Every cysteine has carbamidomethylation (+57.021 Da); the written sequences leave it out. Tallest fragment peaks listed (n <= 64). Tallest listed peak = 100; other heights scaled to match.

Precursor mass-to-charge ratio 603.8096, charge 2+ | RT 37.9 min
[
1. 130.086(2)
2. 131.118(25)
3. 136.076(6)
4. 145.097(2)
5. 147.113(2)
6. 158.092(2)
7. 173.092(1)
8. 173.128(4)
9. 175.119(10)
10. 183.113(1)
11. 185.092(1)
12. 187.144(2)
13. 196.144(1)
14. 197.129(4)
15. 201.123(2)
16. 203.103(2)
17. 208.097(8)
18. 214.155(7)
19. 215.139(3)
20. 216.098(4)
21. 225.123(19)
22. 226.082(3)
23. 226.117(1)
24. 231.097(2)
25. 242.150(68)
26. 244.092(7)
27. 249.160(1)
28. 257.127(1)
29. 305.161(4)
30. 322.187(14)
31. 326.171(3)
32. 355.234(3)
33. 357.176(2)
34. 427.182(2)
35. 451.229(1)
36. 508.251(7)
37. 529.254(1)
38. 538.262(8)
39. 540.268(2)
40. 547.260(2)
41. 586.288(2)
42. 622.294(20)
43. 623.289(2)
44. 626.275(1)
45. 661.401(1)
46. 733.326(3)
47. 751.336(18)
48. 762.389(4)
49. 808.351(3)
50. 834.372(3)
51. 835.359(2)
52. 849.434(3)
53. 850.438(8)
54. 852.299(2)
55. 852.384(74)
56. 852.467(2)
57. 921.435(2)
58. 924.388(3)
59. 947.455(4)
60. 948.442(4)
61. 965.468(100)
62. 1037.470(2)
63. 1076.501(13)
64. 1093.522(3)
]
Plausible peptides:
* LQITENGEFR (99%)
Mods: none; Calculated mass: 1205.6041 Da; Mass error: +0.5 ppm; Backbone bonds with an ion: 9 of 9; Precursor neutral mass: 1205.605 Da; Order not fixed by the main ion series: none
Fragment ions: y1-NH3 (158.092), y1 (175.119), int. IT-CO (187.144), int. IT-H2O (197.129), int. TE-CO (203.103), a2 (214.155), int. IT (215.139), int. EN-CO (216.098), b2-NH3 (225.123), int. EN-H2O (226.082), int. TE (231.097), b2 (242.150), int. EN (244.092), y2-NH3 (305.161), y2 (322.187), b3 (355.234), y3 (451.229), y4 (508.251), y9-H2O++ (538.262), y5 (622.294), y6-H2O (733.326), y6 (751.336), y7-H2O (834.372), y7-NH3 (835.359), y7 (852.384), y8-H2O (947.455), y8-NH3 (948.442), y8 (965.468), y9-NH3 (1076.501), y9 (1093.522)

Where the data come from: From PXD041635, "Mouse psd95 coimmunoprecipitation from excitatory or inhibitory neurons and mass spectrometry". Sample: Mus musculus. Experimental condition: genotype: PSD95-GFP knock-in, Cre in vGAT inhibitory neurons; neuron type: inhibitory; extract: GFP nanobody pull-down of PSD95 complexes. Cleavage enzyme: trypsin. Measured on LTQ (HCD).